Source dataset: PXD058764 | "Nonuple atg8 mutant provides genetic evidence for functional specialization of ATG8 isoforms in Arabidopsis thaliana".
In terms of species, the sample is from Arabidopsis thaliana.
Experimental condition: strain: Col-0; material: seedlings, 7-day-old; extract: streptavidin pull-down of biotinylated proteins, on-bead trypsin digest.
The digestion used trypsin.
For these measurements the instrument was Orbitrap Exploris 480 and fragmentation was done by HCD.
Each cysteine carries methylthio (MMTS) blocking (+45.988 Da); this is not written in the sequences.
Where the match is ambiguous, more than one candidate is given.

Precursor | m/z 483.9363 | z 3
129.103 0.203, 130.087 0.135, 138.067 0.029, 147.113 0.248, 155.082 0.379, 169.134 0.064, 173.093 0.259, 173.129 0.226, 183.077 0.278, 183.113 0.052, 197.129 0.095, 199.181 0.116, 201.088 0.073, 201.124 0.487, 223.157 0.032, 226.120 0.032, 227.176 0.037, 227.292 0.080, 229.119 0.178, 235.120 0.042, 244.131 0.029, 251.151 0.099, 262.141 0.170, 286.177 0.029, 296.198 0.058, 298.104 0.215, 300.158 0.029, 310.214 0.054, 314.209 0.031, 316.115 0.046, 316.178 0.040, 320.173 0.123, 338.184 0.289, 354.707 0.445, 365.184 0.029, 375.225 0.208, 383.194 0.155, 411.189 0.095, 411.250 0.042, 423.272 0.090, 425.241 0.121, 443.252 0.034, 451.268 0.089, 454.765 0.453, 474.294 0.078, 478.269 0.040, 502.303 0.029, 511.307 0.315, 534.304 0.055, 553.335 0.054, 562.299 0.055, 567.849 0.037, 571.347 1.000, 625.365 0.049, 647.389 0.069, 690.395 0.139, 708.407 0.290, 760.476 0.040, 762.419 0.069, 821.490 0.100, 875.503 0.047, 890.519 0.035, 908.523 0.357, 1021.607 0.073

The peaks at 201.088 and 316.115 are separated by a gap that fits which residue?
The step is 115.027; aspartate (D) has residue mass 115.027 and matches it.

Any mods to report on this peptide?
Nope.

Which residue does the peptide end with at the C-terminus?
Lysine, K.

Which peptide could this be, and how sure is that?
EADLISLHPVLDK
How sure: 99%

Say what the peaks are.
571.347 is y5 | 201.124 is int IS | 454.765 is y8²⁺ | 354.707 is y6²⁺ | 908.523 is y8 | 511.307 is y9²⁺ | 708.407 is y6 | 338.184 is int SLH | 183.077 is b2-H2O | 173.093 is a2 | 147.113 is y1 | 173.129 is int IS-CO | 298.104 is b3-H2O | 375.225 is y3 | 129.103 is y1-H2O | 229.119 is int DL | 262.141 is y2 | 690.395 is y6-H2O | 130.087 is y1-NH3 | 320.173 is int SLH-H2O | 425.241 is int PVLD | 199.181 is int LI-CO | 821.490 is y7 | 251.151 is int LH | 411.189 is b4-H2O | 197.129 is int PV | 451.268 is int ISLH | 474.294 is y4 | 1021.607 is y9 | 201.088 is b2 | 169.134 is int PV-CO | 296.198 is int LIS-H2O | 553.335 is y5-H2O | 310.214 is int PVL | 183.113 is int IS-H2O | 625.365 is y11²⁺ | 316.115 is b3 | 235.120 is int HP | 411.250 is y7²⁺ | 567.849 is y10²⁺ | 227.176 is int LI | 890.519 is y8-H2O | 223.157 is int LH-CO | 314.209 is int LIS | 502.303 is y9-H2O²⁺ | 300.158 is int ADL | 244.131 is y2-H2O | 286.177 is y5²⁺

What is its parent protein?
Glycerate dehydrogenase HPR, peroxisomal (HPR, Q9C9W5), residues 236 to 248 (not unique: other genes encoding it, 2).